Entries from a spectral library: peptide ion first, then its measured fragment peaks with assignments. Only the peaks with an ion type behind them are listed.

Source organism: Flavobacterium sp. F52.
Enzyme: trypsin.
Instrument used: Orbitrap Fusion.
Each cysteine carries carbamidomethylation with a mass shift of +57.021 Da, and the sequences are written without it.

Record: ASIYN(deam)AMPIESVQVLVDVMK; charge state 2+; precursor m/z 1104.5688
1) 254.1494 <18.2> b3-H2O
2) 272.1633 <6.6> b3
3) 278.1531 <9.7> y2
4) 340.1835 <3.3> internal PIE
5) 350.1325 <6.2> internal YN(deam)A
6) 377.2199 <7.2> y3
7) 407.2300 <4.7> a4
8) 435.2216 <7.6> b4
9) 481.1708 <12.1> internal YN(deam)AM
10) 492.2522 <26.3> y4
11) 550.2463 <5.1> b5
12) 591.3160 <5.0> y5
13) 593.2921 <8.8> a6
14) 603.2753 <27.1> b6-H2O
15) 621.2836 <66.3> b6
16) 704.4007 <25.1> y6
17) 724.3365 <8.4> a7
18) 728.9088 <5.7> y13 2+
19) 734.3159 <25.5> b7-H2O
20) 735.3079 <10.8> b7-NH3
21) 752.3237 <100.0> b7
22) 794.4271 <20.5> y14 2+
23) 803.4719 <12.2> y7
24) 887.4497 <10.8> y16 2+
25) 931.5256 <5.9> y8
26) 962.4565 <5.9> b9
27) 968.9851 <41.2> y17 2+
28) 1096.0718 <5.0> precursor-NH3 2+
29) 1099.5978 <6.4> y10-H2O
30) 1246.6692 <4.8> y11
31) 1456.8129 <6.6> y13
Confidence: secure

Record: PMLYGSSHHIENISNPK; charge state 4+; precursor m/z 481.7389
1) 229.1012 <17.8> b2
2) 244.1688 <22.0> y2
3) 341.1835 <18.2> y3-NH3
4) 342.1848 <34.2> b3
5) 358.2116 <16.6> y3
6) 421.2050 <8.0> internal LYGS
7) 427.2310 <8.1> y4-H2O
8) 437.1945 <12.0> b8 2+
9) 445.2404 <100.0> y4
10) 505.7249 <24.9> b9 2+
11) 526.2778 <15.9> y9 2+
12) 541.3007 <8.0> y5-NH3
13) 558.3247 <36.9> y5
14) 594.8047 <7.8> y10 2+
15) 626.7880 <28.7> b11 2+
16) 672.3676 <26.6> y6
17) 683.8134 <23.2> b12 2+
18) 710.3518 <10.5> y13 2+
19) 718.3292 <10.2> b7-H2O
20) 775.3611 <8.9> b14-NH3 2+
21) 783.3563 <19.2> y14-NH3 2+
22) 783.4062 <8.7> y7-H2O
23) 784.3820 <8.7> y7-NH3
24) 801.4039 <8.2> y7
25) 873.3940 <17.6> b8
26) 897.4640 <8.5> y8-NH3
27) 1051.5481 <7.1> y9
Confidence: secure

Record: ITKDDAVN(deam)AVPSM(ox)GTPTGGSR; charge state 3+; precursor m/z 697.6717
1) 215.1390 <2.6> b2
2) 376.1938 <2.2> y4
3) 429.7108 <3.9> b8 2+
4) 465.2310 <8.8> b9 2+
5) 500.2477 <7.6> y11-CH4SO 2+
6) 514.7619 <13.1> b10 2+
7) 523.2420 <6.9> y11-H2O 2+
8) 532.2449 <100.0> y11 2+
9) 574.2973 <19.1> y6
10) 581.7777 <15.9> y12 2+
11) 608.2866 <4.0> y13-H2O 2+
12) 644.3287 <2.3> b6
13) 665.8022 <3.9> y14-H2O 2+
14) 674.8130 <5.3> y14 2+
15) 675.3109 <5.7> y14 2+ isotope
16) 676.3399 <4.5> precursor-CH4SO 3+
17) 691.6633 <8.8> precursor-H2O 3+
18) 724.3483 <5.6> y15 2+
19) 732.3591 <12.7> y8
20) 743.3839 <9.5> b7
21) 759.8608 <11.8> y16 2+
22) 840.4063 <3.5> b8-H2O
23) 915.4363 <4.0> b19 2+
24) 929.4552 <15.9> b9
25) 1028.5188 <11.0> b10
26) 1029.5249 <13.3> b10 isotope
27) 1045.4750 <2.9> y11-H2O
28) 1063.4884 <8.0> y11
Confidence: secure

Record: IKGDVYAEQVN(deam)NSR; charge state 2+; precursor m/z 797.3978
1) 242.1852 <10.6> b2
2) 301.1479 <6.7> internal KGD
3) 329.1444 <12.3> internal AEQ
4) 358.1791 <11.7> y3-H2O
5) 376.1943 <35.1> y3
6) 400.2206 <25.8> internal KGDV
7) 414.2361 <17.4> b4
8) 428.2130 <12.8> internal AEQV
9) 485.3066 <17.6> a5
10) 491.2208 <31.0> y4
11) 513.3098 <26.1> b5
12) 541.2540 <12.8> y9 2+
13) 590.2957 <12.9> y5
14) 657.8124 <9.5> b12-H2O 2+
15) 676.3663 <18.5> b6
16) 718.3428 <27.1> y6
17) 740.8531 <100.0> y13 2+
18) 788.3815 <21.8> precursor-H2O 2+
19) 788.8857 <26.4> precursor-NH3 2+
20) 847.3841 <21.8> y7
21) 859.4293 <7.8> b8-NH3
22) 876.4379 <14.8> b8
23) 918.4324 <51.5> y8
24) 1081.4829 <22.1> y9
25) 1103.5638 <10.7> b10
26) 1180.5421 <13.2> y10
27) 1352.6156 <25.7> y12
Confidence: secure

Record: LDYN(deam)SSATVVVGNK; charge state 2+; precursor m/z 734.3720
1) 229.1178 <7.8> b2
2) 318.1778 <15.1> y3
3) 366.1318 <3.3> internal YN(deam)S
4) 392.1846 <7.8> b3
5) 417.2453 <19.0> y4
6) 489.1978 <2.2> b4-H2O
7) 507.2137 <10.1> b4
8) 516.3100 <25.0> y5
9) 538.7863 <3.4> y11 2+
10) 539.2860 <3.5> y11 2+ isotope
11) 566.2444 <3.9> a5
12) 576.2292 <5.1> b5-H2O
13) 594.2501 <6.7> b5
14) 611.3083 <12.7> y12-H2O 2+
15) 615.3822 <11.2> y6
16) 620.3117 <100.0> y12 2+
17) 663.2675 <1.9> b6-H2O
18) 668.8212 <4.4> y13-H2O 2+
19) 677.8305 <5.2> y13 2+
20) 716.4263 <24.4> y7
21) 725.3640 <13.7> precursor-H2O 2+
22) 752.3044 <2.3> b7
23) 787.4648 <21.8> y8
24) 835.3599 <2.3> b8-H2O
25) 853.3477 <2.1> b8
26) 874.4971 <32.3> y9
27) 952.4281 <4.8> b9
28) 961.5300 <16.0> y10
29) 1076.5605 <19.1> y11
30) 1239.6145 <3.0> y12
Confidence: secure